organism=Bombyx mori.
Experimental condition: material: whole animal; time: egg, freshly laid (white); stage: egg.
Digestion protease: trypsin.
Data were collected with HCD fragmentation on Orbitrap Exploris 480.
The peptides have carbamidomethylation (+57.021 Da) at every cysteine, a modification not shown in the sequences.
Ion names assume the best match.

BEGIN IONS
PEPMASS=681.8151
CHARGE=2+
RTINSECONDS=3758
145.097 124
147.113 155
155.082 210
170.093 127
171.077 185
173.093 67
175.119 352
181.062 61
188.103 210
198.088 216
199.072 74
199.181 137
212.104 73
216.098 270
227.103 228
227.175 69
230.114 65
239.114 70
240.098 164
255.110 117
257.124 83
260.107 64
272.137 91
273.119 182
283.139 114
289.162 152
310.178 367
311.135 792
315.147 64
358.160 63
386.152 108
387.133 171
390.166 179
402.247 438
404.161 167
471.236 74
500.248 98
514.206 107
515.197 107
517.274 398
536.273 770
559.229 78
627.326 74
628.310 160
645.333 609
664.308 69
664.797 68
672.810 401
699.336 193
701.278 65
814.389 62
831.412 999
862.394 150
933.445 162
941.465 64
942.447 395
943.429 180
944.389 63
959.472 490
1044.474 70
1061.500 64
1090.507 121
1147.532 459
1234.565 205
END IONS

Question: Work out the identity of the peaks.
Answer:
831.412,y_6
645.333,y_5
959.472,y_7
1147.532,y_9
402.247,y_3
672.810,p-H2O++
517.274,y_4
942.447,y_7-NH3
175.119,y_1
216.098,b_2
198.088,b_2-H2O
188.103,a_2
1234.565,y_10
273.119,b_3
387.133,b_4-NH3
404.161,b_4
628.310,y_5-NH3
289.162,y_2
1090.507,y_8
255.110,b_3-H2O
386.152,b_4-H2O
515.197,b_5-NH3
514.206,b_5-H2O
500.248,y_4-NH3
272.137,y_2-NH3
199.072,b_2-NH3
627.326,y_5-H2O
471.236,y_7-H2O++
701.278,b_6-NH3
260.107,int. MQ
941.465,y_7-H2O
315.147,int. QW
814.389,y_6-NH3

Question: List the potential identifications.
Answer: QSGMQWQDLNR, 0.99

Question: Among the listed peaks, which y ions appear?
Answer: y1, y2, y3, y4, y5, y6, y7, y8, y9 and y10.

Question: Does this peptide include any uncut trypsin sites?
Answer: No missed sites.